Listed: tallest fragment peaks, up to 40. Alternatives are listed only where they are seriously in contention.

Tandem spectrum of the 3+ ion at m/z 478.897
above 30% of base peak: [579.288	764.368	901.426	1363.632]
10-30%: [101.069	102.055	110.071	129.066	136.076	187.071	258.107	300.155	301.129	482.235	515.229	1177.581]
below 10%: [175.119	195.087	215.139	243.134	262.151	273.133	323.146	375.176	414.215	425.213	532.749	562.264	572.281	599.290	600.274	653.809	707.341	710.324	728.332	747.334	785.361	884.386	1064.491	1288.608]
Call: AGELYHGQPGYSR
Estimated confidence: almost certain, 99%
Modified residues: none
Elemental formula: C63H91N19O20
Cleavages seen: 12 of 12
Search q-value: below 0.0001
Protein's organism: Sordaria macrospora
Precursor neutral mass: 1433.669 Da
Labelled peaks: y(1)+ at 175.119, y(2)+ at 262.151, y(3)+ at 425.213, y(4)+ at 482.235, y(5)+ at 579.288, y(6)+ at 707.341, y(7)+ at 764.368, y(8)+ at 901.426, y(9)+ at 1064.491, y(9)++ at 532.749, y(10)+ at 1177.581, y(11)++ at 653.809, y(12)+ at 1363.632, b(2)+ at 129.066, b(3)+ at 258.107, b(7)+ at 728.332, y(5)-NH3+ at 562.264, y(7)-NH3+ at 747.334, y(11)-H2O+ at 1288.608, b(7)-H2O+ at 710.324, int GE at 187.071, int HG at 195.087, int EL-CO at 215.139, int EL at 243.134, int YH-CO at 273.133, int GEL at 300.155, int YH at 301.129, int HGQ at 323.146, int LYH at 414.215, E immonium at 102.055, H immonium at 110.071, Y immonium at 136.076

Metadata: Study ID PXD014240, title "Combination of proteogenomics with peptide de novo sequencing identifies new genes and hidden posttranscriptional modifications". Sample species: Sordaria macrospora. Sample conditions: strain: R19027 (wild type); genotype: wild type; genome: PRJNA391581; material: mycelium; time: 7 days; medium: BMM liquid medium; method: trypsin digestion, pH 8. The proteins had been digested by trypsin.